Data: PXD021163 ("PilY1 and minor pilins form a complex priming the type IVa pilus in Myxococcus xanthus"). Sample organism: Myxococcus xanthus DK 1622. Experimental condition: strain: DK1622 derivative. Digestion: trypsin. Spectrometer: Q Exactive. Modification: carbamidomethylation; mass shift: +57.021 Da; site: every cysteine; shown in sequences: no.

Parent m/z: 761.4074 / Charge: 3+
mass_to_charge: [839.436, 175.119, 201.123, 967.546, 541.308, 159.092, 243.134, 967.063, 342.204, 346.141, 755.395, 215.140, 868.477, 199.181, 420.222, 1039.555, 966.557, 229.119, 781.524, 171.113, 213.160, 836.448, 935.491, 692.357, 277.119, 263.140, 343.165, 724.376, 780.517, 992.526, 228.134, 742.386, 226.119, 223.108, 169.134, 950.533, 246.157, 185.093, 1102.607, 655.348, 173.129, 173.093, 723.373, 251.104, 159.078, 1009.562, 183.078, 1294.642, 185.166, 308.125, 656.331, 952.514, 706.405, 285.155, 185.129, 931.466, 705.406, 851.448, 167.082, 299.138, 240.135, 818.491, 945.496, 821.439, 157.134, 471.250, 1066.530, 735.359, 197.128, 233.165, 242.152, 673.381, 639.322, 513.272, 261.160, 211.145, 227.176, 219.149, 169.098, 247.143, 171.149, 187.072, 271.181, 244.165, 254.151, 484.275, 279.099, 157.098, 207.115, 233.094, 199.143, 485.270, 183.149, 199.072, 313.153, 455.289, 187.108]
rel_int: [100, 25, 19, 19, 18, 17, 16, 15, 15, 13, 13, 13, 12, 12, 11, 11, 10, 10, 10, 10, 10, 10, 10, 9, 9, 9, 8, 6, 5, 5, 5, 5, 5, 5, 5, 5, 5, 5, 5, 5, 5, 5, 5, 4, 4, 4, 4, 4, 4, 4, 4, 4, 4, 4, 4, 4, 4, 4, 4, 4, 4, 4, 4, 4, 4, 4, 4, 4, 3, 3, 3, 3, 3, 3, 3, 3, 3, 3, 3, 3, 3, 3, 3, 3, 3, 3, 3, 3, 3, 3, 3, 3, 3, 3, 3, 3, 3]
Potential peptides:
1) LEVENAVIVFESLPSNPTPAR	99%
PTMs: none
Formula: C102H164N26O33
Theoretical neutral mass: 2281.1954 Da
Precursor error: +2.2 ppm
Explained intensity: 60%
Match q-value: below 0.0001
Source protein: Organic solvent tolerance-like N-terminal domain-containing protein (MXAN_1059, Q1DDF3)
Location: 162-182
Protein's organism: Myxococcus xanthus
Measured neutral mass: 2281.200 Da
Residues whose order the peaks leave open: L1-E2, N5-A6, F10-E11, P17-P19
Peaks accounted for: y_1 175.119 | y_2 246.157 | y_5 541.308 | y_6 655.348 | y_7 742.386 | y_8 839.436 | y_8^2 420.222 | y_9 952.514 | y_10 1039.555 | b_2 243.134 | b_3 342.204 | b_4 471.250 | b_6 656.331 | b_7 755.395 | b_8 868.477 | b_9 967.546 | y_7-H2O 724.376 | y_8-H2O 821.439 | y_9-NH3 935.491 | b_8-NH3 851.448 | b_9-NH3 950.533 | a_2 215.140 | internal PS-CO 157.098 | internal PS-H2O 167.082 | internal PA 169.098 | internal AV 171.113 | internal SL-CO 173.129 | internal LP-CO 183.149 | internal PS 185.093 | internal VI-CO 185.166 | internal SL 201.123 | internal LP 211.145 | internal VI 213.160 | internal VF-CO 219.149 | internal EV 229.119 | internal VF 247.143 | internal FE 277.119 | internal NAV 285.155 | internal PSN 299.138 | internal NPT 313.153 | internal VEN 343.165